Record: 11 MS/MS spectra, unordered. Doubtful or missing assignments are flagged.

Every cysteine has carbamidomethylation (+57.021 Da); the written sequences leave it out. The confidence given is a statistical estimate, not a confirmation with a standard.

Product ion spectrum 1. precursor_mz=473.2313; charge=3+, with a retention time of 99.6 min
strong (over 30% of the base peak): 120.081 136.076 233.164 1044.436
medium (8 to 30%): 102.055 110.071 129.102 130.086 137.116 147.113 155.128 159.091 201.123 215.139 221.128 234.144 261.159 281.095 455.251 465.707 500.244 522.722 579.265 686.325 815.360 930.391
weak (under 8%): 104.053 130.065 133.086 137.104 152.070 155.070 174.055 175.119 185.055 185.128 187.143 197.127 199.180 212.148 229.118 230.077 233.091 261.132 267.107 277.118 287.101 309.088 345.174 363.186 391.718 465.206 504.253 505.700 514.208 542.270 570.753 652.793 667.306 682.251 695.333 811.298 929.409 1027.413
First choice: IFIN[Deamidated]NEWHESK
Reliability: low
Runners-up: IFINN[Deamidated]EWHESK, very low
The fragments leave the site open.
Protein's organism: Homo sapiens; Neutral mass: 1416.672 Da
Peaks accounted for under the best match:
* 120.081 = immonium F
* 233.164 = a2
* 1044.436 = y8
* 522.722 = y8^2
* 261.159 = b2
* 110.071 = immonium H
* 129.102 = y1-18
* 579.265 = y9^2
* 147.113 = y1
* 102.055 = immonium E
* 500.244 = y4
* 686.325 = y5
* 130.086 = y1-17
* 234.144 = y2
* 201.123 = int IN[Deamidated]-28
* 159.091 = immonium W
* 815.360 = y6
* 652.793 = y10^2
* 363.186 = y3
* 267.107 = int HE
* 570.753 = y9-17^2
* 229.118 = int IN[Deamidated]
* 345.174 = y3-18
* 230.077 = int N[Deamidated]N
* 1027.413 = y8-17
* 514.208 = y8-17^2
* 465.206 = y7^2
* 929.409 = y7

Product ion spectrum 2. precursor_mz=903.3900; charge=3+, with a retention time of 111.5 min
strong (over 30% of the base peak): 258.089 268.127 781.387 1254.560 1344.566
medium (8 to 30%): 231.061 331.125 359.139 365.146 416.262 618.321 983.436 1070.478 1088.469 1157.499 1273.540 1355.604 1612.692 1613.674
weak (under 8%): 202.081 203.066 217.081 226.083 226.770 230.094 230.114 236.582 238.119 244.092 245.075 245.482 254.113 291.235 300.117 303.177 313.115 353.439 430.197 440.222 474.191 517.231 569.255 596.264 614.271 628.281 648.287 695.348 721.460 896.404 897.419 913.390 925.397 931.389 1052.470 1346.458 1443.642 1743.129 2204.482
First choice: SSSSVTTSETQPCTPSSSDYSDLQR at M+1
Reliability: moderate
Runners-up: SSSSVTTSETQ[Deamidated]PCTPSSSDYSDLQR, very low
Deamidation and a 13C precursor both add about 1 Da.
Protein's organism: Homo sapiens; Neutral mass: 2707.148 Da (M+1 peak)
Peaks accounted for under the best match:
* 1254.560 = y11
* 258.089 = int PC
* 781.387 = y6
* 416.262 = y3
* 359.139 = int PCT
* 1612.692 = y14
* 983.436 = y8
* 1355.604 = y12
* 1070.478 = y9
* 1157.499 = y10
* 618.321 = y5
* 331.125 = b4-18
* 896.404 = y7
* 1052.470 = y9-18
* 244.092 = b3-18
* 303.177 = y2
* 230.094 = int PC-28
* 430.197 = b5-18
* 230.114 = int TQ
* 203.066 = int SD
* 217.081 = int SE

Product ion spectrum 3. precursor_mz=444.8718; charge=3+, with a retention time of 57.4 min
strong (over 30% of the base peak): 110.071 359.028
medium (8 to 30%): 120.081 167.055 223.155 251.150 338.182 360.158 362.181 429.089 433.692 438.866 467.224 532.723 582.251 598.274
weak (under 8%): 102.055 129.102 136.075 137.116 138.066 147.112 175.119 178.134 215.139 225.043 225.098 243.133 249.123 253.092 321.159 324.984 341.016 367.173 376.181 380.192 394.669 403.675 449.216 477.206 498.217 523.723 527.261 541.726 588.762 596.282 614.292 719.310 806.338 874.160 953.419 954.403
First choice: HLEFSHDQ[Deamidated]YR
Reliability: very high
Modifications: deamidation on Q8; Bond coverage: 9 of 9; Protein's organism: Homo sapiens; Neutral mass: 1331.594 Da
Peaks accounted for:
* 110.071 = immonium H
* 582.251 = y4
* 251.150 = b2
* 360.158 = y5^2
* 338.182 = y2
* 223.155 = a2
* 598.274 = y9^2
* 467.224 = y3
* 532.723 = y8-18^2
* 362.181 = b3-18
* 433.692 = b7^2
* 438.866 = parent-18^3
* 120.081 = immonium F
* 243.133 = int LE
* 719.310 = y5
* 136.075 = immonium Y
* 806.338 = y6
* 614.292 = b5
* 541.726 = y8^2
* 477.206 = y7^2
* 596.282 = b5-18
* 403.675 = y6^2
* 175.119 = y1
* 215.139 = int LE-28
* 380.192 = b3
* 376.181 = b6^2
* 953.419 = y7
* 498.217 = b8^2
* 527.261 = b4
* 102.055 = immonium E
* 449.216 = y3-18
* 367.173 = b6-18^2
* 225.098 = int SH
* 253.092 = int HD
* 394.669 = y6-18^2
* 321.159 = y2-17

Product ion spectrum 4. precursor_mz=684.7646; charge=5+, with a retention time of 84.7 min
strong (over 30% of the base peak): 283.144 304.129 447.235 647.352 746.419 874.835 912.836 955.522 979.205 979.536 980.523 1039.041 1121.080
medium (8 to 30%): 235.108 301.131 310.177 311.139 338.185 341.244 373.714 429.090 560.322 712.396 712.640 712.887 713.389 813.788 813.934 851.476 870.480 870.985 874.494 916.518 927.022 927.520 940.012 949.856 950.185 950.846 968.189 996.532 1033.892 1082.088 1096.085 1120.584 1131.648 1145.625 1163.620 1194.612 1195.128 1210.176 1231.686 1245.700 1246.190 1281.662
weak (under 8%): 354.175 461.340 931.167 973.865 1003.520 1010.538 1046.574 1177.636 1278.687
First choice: SSFYAQDALRLWEIIYRYVEGIVSLHYK
Reliability: high
Modifications: none; Bond coverage: 12 of 27; Protein's organism: Homo sapiens; Neutral mass: 3418.787 Da
Peaks accounted for:
* 979.536 = y24^3+i
* 647.352 = y5
* 912.836 = y22^3
* 746.419 = y6
* 979.205 = y24^3
* 304.129 = b3-18
* 955.522 = y23^3
* 447.235 = y3
* 310.177 = y2
* 870.985 = y14^2+i
* 927.520 = y15^2+i
* 373.714 = y6^2
* 813.934 = y13^2
* 870.480 = y14^2
* 927.022 = y15^2
* 338.185 = int SLH
* 560.322 = y4
* 874.494 = y21^3
* 1210.176 = y19-18^2

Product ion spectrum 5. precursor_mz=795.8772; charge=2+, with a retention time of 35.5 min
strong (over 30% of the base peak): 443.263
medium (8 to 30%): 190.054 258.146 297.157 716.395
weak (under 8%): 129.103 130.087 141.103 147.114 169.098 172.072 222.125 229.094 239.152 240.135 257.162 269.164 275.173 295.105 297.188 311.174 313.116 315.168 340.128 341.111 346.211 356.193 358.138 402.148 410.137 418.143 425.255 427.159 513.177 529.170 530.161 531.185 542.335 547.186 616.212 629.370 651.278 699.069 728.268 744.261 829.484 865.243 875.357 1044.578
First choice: [Acetyl]-M[Oxidation]GNGESQLSSVPAQK
Reliability: very high
Modifications: acetylation on the N-terminus and oxidation on M1; Bond coverage: 11 of 14; Protein's organism: Homo sapiens; Neutral mass: 1589.740 Da
Peaks accounted for:
* 443.263 = y4
* 297.157 = int PAQ
* 258.146 = y2-17
* 716.395 = y7
* 190.054 = b1
* 275.173 = y2
* 257.162 = y2-18
* 542.335 = y5
* 629.370 = y6
* 346.211 = y3
* 425.255 = y4-18
* 129.103 = y1-18
* 418.143 = b4
* 1044.578 = y10
* 829.484 = y8
* 169.098 = int PA
* 172.072 = int GN
* 744.261 = b7-18
* 358.138 = int GNGE
* 875.357 = b8
* 529.170 = b5-18
* 547.186 = b5
* 530.161 = b5-17
* 147.114 = y1
* 229.094 = int GNG
* 616.212 = b6-18
* 141.103 = int PA-28
* 130.087 = y1-17

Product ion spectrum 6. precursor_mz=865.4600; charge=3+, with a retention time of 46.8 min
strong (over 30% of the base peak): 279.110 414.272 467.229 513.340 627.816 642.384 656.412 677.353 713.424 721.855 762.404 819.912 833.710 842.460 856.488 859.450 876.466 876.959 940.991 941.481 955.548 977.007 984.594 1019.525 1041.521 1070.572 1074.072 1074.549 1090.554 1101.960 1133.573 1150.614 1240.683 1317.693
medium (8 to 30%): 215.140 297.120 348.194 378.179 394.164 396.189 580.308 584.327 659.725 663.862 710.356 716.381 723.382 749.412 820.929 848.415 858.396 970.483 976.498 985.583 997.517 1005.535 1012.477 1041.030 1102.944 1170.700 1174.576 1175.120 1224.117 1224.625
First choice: LYAVHQEGNKNVGLDIEAEVPAVK at M+1
Reliability: high
Modifications: none; Bond coverage: 16 of 23; Protein's organism: Homo sapiens; Neutral mass: 2593.358 Da (M+1 peak)
Peaks accounted for:
* 414.272 = y4
* 677.353 = b12^2
* 819.912 = b15^2
* 1090.554 = b20^2
* 859.450 = parent-17^3
* 842.460 = y8
* 1240.683 = y12
* 955.548 = y9
* 762.404 = b14^2
* 1070.572 = y10
* 941.481 = y18^2
* 876.466 = b16^2
* 1150.614 = y22-17^2
* 713.424 = y7
* 977.007 = b18^2+i
* 513.340 = y5
* 940.991 = b17^2
* 627.816 = b11^2
* 1074.072 = y20^2
* 642.384 = y6
* 348.194 = b3
* 1005.535 = y19^2
* 1224.625 = b23^2+i
* 584.327 = b5
* 1224.117 = b23^2
* 1041.030 = b19^2
* 1012.477 = b9
* 976.498 = b18^2
* 1174.576 = b22^2

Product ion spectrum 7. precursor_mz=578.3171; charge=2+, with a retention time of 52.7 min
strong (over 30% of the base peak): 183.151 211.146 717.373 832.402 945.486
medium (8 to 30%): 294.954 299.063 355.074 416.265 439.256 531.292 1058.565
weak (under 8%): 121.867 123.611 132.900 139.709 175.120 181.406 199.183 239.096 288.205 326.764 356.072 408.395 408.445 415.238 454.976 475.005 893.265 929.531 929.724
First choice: PLIDWDQIR
Reliability: very high
Modifications: none; Bond coverage: 8 of 8; Protein's organism: Homo sapiens; Neutral mass: 1154.620 Da
Peaks accounted for:
* 945.486 = y7
* 832.402 = y6
* 183.151 = a2
* 211.146 = b2
* 717.373 = y5
* 1058.565 = y8
* 416.265 = y3
* 531.292 = y4
* 439.256 = b4
* 175.120 = y1
* 288.205 = y2

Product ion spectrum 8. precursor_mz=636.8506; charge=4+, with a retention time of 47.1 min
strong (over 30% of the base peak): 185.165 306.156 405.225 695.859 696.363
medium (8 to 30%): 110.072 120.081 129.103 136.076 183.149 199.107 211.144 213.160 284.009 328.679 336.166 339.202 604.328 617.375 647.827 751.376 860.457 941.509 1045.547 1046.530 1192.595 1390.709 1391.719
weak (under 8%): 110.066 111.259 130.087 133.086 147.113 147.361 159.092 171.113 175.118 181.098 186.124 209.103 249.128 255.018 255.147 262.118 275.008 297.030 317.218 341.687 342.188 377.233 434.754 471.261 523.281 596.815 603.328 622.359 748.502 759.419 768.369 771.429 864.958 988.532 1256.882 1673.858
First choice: IVPAHVPTPIQPTFGGATHSAFGLK at M+1
Reliability: high
Modifications: none; Bond coverage: 12 of 24; Neutral mass: 2543.373 Da (M+1 peak)
Peaks accounted for:
* 185.165 = a2
* 405.225 = int VPAH
* 306.156 = int PAH
* 696.363 = y14^2+i
* 695.859 = y14^2
* 1045.547 = y11
* 213.160 = b2
* 110.072 = immonium H
* 339.202 = int PIQ
* 120.081 = immonium F
* 183.149 = int PI-28
* 129.103 = y1-18
* 751.376 = y15-17^2
* 211.144 = int PI
* 1391.719 = y14+i
* 617.375 = b6
* 1192.595 = y12
* 604.328 = int PAHVPT+i
* 1390.709 = y14
* 199.107 = int PT
* 860.457 = y8
* 864.958 = y17^2
* 622.359 = y6
* 171.113 = int GL
* 147.113 = y1
* 596.815 = y12^2
* 181.098 = int PT-18
* 523.281 = y11^2
* 317.218 = y3
* 603.328 = int PAHVPT
* 130.087 = y1-17
* 759.419 = y7
* 988.532 = y10
* 262.118 = int FGG
* 209.103 = int AH

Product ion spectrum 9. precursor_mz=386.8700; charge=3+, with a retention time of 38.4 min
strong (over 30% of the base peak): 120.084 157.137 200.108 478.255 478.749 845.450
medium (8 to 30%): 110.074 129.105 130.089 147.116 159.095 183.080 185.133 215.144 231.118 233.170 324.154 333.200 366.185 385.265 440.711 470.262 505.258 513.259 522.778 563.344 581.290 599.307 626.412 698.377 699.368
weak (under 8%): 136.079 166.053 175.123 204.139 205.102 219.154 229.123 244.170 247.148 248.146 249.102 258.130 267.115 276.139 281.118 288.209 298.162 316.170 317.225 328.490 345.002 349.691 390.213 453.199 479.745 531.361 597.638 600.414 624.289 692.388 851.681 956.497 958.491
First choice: LAQFVEHWK at M+1
Reliability: low
Runners-up: LAQ[Deamidated]FVEHWK, very low
Deamidation and a 13C precursor both add about 1 Da.
Neutral mass: 1157.588 Da (M+1 peak)
Peaks accounted for under the best match:
* 120.084 = immonium F
* 110.074 = immonium H
* 130.089 = y1-17
* 581.290 = y4-18
* 349.691 = y5^2
* 316.170 = y2-17

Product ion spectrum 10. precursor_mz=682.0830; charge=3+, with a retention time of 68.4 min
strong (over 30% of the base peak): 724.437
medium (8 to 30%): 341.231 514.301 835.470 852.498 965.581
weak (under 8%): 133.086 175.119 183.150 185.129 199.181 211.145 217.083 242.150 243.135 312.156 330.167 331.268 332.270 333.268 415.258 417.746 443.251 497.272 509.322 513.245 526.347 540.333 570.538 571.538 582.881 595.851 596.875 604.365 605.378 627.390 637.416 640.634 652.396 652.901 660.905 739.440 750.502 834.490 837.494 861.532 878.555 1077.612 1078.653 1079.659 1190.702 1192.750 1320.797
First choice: LARPAKLSELIQPLPLER
Reliability: very high
Modifications: none; Bond coverage: 11 of 17; Protein's organism: Homo sapiens; Neutral mass: 2043.227 Da
Peaks accounted for:
* 724.437 = y6
* 852.498 = y7
* 514.301 = y4
* 341.231 = b3
* 835.470 = y7-17
* 965.581 = y8
* 660.905 = b12^2
* 637.416 = b6
* 750.502 = b7
* 330.167 = int LSE
* 596.875 = b11^2
* 1079.659 = b10
* 175.119 = y1
* 1192.750 = b11
* 509.322 = b5
* 627.390 = y5
* 834.490 = y7-18
* 540.333 = b10^2
* 443.251 = int LSEL
* 217.083 = int SE
* 211.145 = int PL
* 1320.797 = b12
* 417.746 = y7-18^2
* 312.156 = int LSE-18
* 242.150 = int IQ
* 652.901 = b12-17^2+i
* 183.150 = int PL-28
* 185.129 = b2
* 497.272 = y4-17
* 652.396 = b12-17^2
* 243.135 = int EL

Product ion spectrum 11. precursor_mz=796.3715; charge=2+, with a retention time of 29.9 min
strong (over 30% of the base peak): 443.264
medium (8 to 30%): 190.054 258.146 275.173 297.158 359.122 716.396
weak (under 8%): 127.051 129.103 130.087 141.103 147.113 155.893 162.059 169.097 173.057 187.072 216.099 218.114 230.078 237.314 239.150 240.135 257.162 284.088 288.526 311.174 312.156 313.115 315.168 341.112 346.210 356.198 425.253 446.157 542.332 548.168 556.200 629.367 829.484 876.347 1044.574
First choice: [Carbamyl]-M[Oxidation]GNGESQLSSVPAQK
Reliability: high
Modifications: carbamylation on the N-terminus and oxidation on M1; Bond coverage: 9 of 14; Protein's organism: Homo sapiens; Neutral mass: 1590.728 Da
Peaks accounted for:
* 443.264 = y4
* 297.158 = int PAQ
* 258.146 = y2-17
* 716.396 = y7
* 275.173 = y2
* 257.162 = y2-18
* 542.332 = y5
* 346.210 = y3
* 129.103 = y1-18
* 876.347 = b8
* 629.367 = y6
* 829.484 = y8
* 425.253 = y4-18
* 169.097 = int PA
* 141.103 = int PA-28
* 1044.574 = y10
* 147.113 = y1
* 187.072 = int GE
* 130.087 = y1-17
* 216.099 = int SQ

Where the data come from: This one is from Homo sapiens. For digestion, trypsin was used. Fragmentation used: HCD.